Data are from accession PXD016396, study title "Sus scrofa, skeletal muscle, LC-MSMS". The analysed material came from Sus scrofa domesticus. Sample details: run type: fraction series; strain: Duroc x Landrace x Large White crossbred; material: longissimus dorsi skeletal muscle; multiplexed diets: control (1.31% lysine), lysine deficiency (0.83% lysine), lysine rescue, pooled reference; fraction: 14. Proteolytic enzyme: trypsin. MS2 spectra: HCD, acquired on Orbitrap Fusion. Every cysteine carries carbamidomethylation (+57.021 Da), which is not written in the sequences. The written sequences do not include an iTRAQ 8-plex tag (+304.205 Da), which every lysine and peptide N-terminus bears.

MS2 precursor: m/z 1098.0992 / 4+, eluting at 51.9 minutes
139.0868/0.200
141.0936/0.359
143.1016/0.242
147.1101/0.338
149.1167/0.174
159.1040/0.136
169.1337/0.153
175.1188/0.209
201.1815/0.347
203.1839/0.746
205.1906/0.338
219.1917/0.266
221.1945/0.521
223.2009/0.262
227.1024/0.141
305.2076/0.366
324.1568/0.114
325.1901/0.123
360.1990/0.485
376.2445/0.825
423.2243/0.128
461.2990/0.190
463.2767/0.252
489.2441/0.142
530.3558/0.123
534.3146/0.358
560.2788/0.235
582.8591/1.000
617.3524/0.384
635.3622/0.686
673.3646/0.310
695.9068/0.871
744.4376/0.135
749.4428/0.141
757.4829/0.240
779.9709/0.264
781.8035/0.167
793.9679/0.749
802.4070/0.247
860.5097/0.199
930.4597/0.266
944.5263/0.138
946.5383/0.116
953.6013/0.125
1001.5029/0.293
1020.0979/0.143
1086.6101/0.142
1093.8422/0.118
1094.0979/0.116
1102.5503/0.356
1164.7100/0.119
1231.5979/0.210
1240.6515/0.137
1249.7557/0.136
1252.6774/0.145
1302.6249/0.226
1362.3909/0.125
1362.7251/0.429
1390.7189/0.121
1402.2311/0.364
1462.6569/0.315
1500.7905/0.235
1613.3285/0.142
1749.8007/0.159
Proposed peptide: ASATPKPEPVPVQKPTVTSVCAETAQELAEGQR
Confidence: 99%
Not ruled out: none found
Mods: only the fixed ones; Molecular formula: C169[13C]21H318N51[15N]3O61S; Precursor error: -2.3 ppm; Species: Sus scrofa; Residues the ladder does not order: P5-K6, P7-E8, P11-K14, P15-V17, T18-V20, G31-Q32
Explained peaks: y1 = 175.1188 | y3 = 360.1990 | y4 = 489.2441 | y5 = 560.2788 | y6 = 673.3646 | y7 = 802.4070 | y8 = 930.4597 | y9 = 1001.5029 | y10 = 1102.5503 | y11 = 1231.5979 | y12 = 1302.6249 | y13 = 1462.6569 | y16 = 1749.8007 | y23²⁺ = 1402.2311 | y27²⁺ = 1613.3285 | b1 = 376.2445 | b2 = 463.2767 | b3 = 534.3146 | b4 = 635.3622 | b6 = 1164.7100 | b6²⁺ = 582.8591 | b8²⁺ = 695.9068 | b9²⁺ = 744.4376 | b10²⁺ = 793.9679 | b14³⁺ = 781.8035 | b4-H2O = 617.3524 | prec-NH3⁴⁺ = 1093.8422 | PE internal = 227.1024 | PEP internal = 324.1568 | PEPV internal = 423.2243 | PK internal = 530.3558 | PVQK internal = 757.4829 | PVPVQK internal = 953.6013 | prec-NH3⁴⁺ M+1 = 1094.0979